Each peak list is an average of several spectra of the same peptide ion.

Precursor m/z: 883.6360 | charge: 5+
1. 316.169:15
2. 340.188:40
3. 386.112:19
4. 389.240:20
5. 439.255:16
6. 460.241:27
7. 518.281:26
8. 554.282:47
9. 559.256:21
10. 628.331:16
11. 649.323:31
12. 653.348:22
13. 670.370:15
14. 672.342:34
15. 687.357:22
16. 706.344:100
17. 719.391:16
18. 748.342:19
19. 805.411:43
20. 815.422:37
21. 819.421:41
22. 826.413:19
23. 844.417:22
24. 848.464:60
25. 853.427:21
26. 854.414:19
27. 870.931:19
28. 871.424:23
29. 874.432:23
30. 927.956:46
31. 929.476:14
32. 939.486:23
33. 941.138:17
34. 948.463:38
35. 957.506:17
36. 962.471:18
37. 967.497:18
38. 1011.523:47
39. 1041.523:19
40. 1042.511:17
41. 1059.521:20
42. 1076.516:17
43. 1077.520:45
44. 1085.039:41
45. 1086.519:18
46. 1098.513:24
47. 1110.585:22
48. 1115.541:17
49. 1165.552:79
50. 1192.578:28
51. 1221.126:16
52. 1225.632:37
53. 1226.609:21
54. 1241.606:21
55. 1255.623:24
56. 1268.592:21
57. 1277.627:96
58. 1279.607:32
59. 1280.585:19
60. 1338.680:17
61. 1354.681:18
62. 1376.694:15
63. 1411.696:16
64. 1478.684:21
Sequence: IAPIFFN[Deamidated]TMEDAGALPIEVDVSN[Deamidated]LNMGDVIDVYPYKGEVR, medium, 80%; IAPIFFN[Deamidated]TMEDAGALPIEVDVSNLN[Deamidated]MGDVIDVYPYKGEVR, very low, 10%
Same sequence; the site is what is uncertain.
Labelled peaks for the first candidate: {"internal PIE": 340.19, "internal PIEV": 439.26, "y4": 460.24, "y13 3+": 518.28, "internal PIEVD": 554.28, "internal PIEVDV": 653.35, "y12 2+": 719.39, "y14 2+": 805.41, "y7": 848.46, "y15 2+": 870.93, "y23 3+": 871.42, "y16 2+": 927.96, "y8": 1011.52, "y19-H2O 2+": 1076.52, "y9": 1110.59, "b10": 1165.55, "y21 2+": 1192.58, "y10": 1225.63, "b11": 1280.59, "y11": 1338.68, "y24-NH3 2+": 1354.68, "y25 2+": 1411.70}

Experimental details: Source species: Escherichia coli. Fragmentation was done with HCD.